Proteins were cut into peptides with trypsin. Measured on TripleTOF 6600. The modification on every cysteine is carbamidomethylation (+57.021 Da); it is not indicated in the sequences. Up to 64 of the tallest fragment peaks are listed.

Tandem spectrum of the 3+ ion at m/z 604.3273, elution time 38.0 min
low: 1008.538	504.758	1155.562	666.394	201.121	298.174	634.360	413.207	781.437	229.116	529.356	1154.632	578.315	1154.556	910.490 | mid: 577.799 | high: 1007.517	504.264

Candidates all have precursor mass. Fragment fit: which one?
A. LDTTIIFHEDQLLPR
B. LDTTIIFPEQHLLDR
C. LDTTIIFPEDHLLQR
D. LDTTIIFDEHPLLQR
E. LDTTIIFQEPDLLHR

C, which is LDTTIIFPEDHLLQR. b and y ions with a match: 6 for A, 8 for B, 10 for C, 7 for D and 6 for E.

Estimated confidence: 99%
What each peak is: {"201.121": "a(2)", "229.116": "b(2)", "413.207": "b(4)-H2O", "504.264": "y(8) 2+", "504.758": "y(8) 2+ iso1", "529.356": "y(4)", "577.799": "y(9) 2+", "634.360": "y(10) 2+", "666.394": "y(5)", "781.437": "y(6)", "910.490": "y(7)", "1007.517": "y(8)", "1154.632": "y(9)"}